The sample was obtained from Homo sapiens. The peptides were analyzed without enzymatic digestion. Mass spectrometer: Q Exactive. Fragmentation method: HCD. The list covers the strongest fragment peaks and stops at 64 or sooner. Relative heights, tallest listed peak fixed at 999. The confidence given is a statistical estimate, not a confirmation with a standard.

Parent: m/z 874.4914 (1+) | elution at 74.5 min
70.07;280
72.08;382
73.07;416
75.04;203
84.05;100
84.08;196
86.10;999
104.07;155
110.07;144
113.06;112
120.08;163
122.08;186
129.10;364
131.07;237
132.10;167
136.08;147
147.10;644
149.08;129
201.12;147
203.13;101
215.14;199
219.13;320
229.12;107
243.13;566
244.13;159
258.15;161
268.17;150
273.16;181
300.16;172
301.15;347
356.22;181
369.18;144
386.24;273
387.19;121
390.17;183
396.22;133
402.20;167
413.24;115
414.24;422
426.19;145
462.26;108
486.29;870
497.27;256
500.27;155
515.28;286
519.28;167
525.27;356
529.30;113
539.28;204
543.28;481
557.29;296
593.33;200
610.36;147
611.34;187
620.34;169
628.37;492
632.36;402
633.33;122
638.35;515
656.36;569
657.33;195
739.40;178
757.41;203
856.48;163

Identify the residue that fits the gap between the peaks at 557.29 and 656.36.
The interval measures 99.07 and matches valine (V), residue mass 99.07.

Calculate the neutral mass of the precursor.
Neutral mass: 873.484 Da; formula: (m/z − 1.00728) × 1.

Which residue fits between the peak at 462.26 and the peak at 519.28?
A gap of 57.02 fits glycine (G), residue mass 57.02.

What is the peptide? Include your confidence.
LELGSGVTV
Certainty: 0.99
Next best: none

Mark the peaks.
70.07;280 ?
72.08;382 imm(V)
73.07;416 ?
75.04;203 ?
84.05;100 imm(E-H2O)
84.08;196 ?
86.10;999 imm(L/I)
104.07;155 ?
110.07;144 ?
113.06;112 ?
120.08;163 ?
122.08;186 ?
129.10;364 ?
131.07;237 ?
132.10;167 ?
136.08;147 ?
147.10;644 ?
149.08;129 ?
201.12;147 y2-H2O
203.13;101 ?
215.14;199 a2
219.13;320 y2
229.12;107 ?
243.13;566 b2
244.13;159 SGV internal
258.15;161 LGS internal
268.17;150 ?
273.16;181 ?
300.16;172 ELG internal
301.15;347 GSGV internal
356.22;181 b3
369.18;144 ?
386.24;273 ?
387.19;121 ELGS internal
390.17;183 ?
396.22;133 ?
402.20;167 ?
413.24;115 b4
414.24;422 ?
426.19;145 ?
462.26;108 y5
486.29;870 ?
497.27;256 ?
500.27;155 b5
515.28;286 ?
519.28;167 y6
525.27;356 ?
529.30;113 a6
539.28;204 b6-H2O
543.28;481 ?
557.29;296 b6
593.33;200 ?
610.36;147 ?
611.34;187 ?
620.34;169 ?
628.37;492 a7
632.36;402 y7
633.33;122 ?
638.35;515 b7-H2O
656.36;569 b7
657.33;195 ?
739.40;178 b8-H2O
757.41;203 b8
856.48;163 precursor-H2O

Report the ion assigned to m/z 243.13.
At m/z 243.13 the ion is b2, which denotes the first 2 residues (LE), charge 1+.